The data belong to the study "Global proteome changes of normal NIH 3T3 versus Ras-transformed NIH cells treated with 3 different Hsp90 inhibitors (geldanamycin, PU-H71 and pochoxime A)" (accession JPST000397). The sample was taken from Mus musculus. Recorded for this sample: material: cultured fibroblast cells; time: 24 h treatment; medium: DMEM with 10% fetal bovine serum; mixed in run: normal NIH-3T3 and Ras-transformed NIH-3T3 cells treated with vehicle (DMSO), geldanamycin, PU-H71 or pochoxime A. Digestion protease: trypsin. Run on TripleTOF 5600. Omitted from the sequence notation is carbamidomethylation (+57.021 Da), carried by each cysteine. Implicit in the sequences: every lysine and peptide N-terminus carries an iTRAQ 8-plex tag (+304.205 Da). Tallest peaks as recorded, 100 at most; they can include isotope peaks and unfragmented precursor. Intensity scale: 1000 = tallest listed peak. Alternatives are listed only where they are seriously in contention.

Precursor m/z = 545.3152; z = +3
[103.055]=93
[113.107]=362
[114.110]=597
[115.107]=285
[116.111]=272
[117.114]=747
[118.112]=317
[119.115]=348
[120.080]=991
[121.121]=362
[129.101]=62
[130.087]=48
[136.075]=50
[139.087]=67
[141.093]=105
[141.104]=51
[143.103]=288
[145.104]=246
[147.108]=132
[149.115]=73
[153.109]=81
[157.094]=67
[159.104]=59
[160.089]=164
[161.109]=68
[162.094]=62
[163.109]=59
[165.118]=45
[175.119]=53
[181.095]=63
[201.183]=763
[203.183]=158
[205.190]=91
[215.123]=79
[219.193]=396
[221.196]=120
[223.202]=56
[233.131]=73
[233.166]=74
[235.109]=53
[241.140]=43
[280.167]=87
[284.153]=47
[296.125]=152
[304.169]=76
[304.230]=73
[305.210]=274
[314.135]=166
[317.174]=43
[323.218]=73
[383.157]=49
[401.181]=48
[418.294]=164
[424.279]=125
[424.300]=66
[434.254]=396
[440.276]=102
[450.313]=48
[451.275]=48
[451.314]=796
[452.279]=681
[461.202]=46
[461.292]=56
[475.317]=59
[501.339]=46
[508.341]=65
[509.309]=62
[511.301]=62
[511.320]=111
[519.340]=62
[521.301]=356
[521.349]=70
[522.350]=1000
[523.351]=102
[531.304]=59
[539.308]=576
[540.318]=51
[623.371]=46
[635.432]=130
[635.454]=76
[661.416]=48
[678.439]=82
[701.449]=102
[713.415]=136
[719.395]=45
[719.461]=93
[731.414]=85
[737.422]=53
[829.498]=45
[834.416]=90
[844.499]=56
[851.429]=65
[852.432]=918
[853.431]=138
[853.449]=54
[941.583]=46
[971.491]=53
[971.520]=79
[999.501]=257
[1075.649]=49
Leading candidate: FSPTDFLAK (99%)
PTMs: only the fixed ones
Theoretical neutral mass: 1632.9337 Da
Precursor error: -6.0 ppm
Explained intensity: 51%
Bonds covered: 6 of 8
Protein's organism: Mus musculus
Neutral mass: 1632.924 Da
Matched peaks:
m/z 113.107: reporter
m/z 114.110: reporter
m/z 115.107: reporter
m/z 116.111: reporter
m/z 117.114: reporter
m/z 118.112: reporter
m/z 119.115: reporter
m/z 121.121: reporter
m/z 305.210: tag ion
m/z 424.279: a1
m/z 451.314: y1
m/z 452.279: b1
m/z 461.202: PTDF internal
m/z 521.301: b2-H2O
m/z 522.350: y2
m/z 523.351: y2 M+1
m/z 539.308: b2
m/z 635.432: y3
m/z 719.395: b4-H2O
m/z 834.416: b5-H2O
m/z 852.432: b5
m/z 853.431: b5 M+1
m/z 999.501: b6